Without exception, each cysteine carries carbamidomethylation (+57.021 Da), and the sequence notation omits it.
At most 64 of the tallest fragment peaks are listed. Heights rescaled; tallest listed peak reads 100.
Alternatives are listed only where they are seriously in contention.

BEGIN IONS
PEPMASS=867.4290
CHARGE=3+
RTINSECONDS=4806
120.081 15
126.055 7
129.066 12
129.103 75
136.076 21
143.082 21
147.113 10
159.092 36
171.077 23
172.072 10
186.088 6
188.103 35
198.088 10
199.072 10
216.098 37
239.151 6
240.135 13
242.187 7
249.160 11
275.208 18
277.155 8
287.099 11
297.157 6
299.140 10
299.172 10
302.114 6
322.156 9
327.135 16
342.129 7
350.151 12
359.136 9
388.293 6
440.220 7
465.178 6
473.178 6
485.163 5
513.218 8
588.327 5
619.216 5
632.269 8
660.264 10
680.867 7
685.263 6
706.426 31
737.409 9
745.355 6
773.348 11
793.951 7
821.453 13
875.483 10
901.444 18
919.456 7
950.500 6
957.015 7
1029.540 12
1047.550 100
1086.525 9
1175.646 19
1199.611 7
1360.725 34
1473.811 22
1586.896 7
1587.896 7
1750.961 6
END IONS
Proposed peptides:
1. NTNGDWYYILGQKPEDGGGFLKK - firm
Mods: none; Calculated mass: 2599.2707 Da; Error: -2.1 ppm; Backbone bonds with an ion: 14 of 22; Neutral mass: 2599.265 Da; Cleavage: one end was not made by the enzyme; Residues whose order the peaks leave open: N1-T2, N3-W6, G11-Q12, G17-F20
Fragment ions: 120.081 (Imm-F), 129.103 (y1-H2O+), 136.076 (Imm-Y), 147.113 (y1+), 159.092 (Imm-W), 172.072 (int NG), 186.088 (int GQ), 188.103 (a2+), 198.088 (b2-H2O+), 199.072 (b2-NH3+), 216.098 (b2+), 242.187 (int LK), 249.160 (int YI-CO), 275.208 (y2+), 277.155 (int YI), 287.099 (int NGD), 299.140 (int YY-CO), 299.172 (int LGQ), 302.114 (int DW), 322.156 (int WY-CO), 327.135 (int YY), 342.129 (int PED), 350.151 (int WY), 359.136 (int GDW), 388.293 (y3+), 440.220 (int YYI), 465.178 (int DWY), 473.178 (int NGDW), 485.163 (b5-NH3+), 513.218 (int WYY), 588.327 (y11++), 680.867 (y13++), 706.426 (y7+), 737.409 (y14++), 793.951 (y15++), 821.453 (y8+), 875.483 (y16++), 950.500 (y9+), 957.015 (y17++), 1029.540 (y10-H2O+), 1047.550 (y10+), 1175.646 (y11+), 1360.725 (y13+), 1473.811 (y14+), 1586.896 (y15+), 1587.896 (y15+ M+1)

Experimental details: The peptides result from digestion with trypsin. Which instrument and fragmentation? Orbitrap Fusion Lumos and HCD.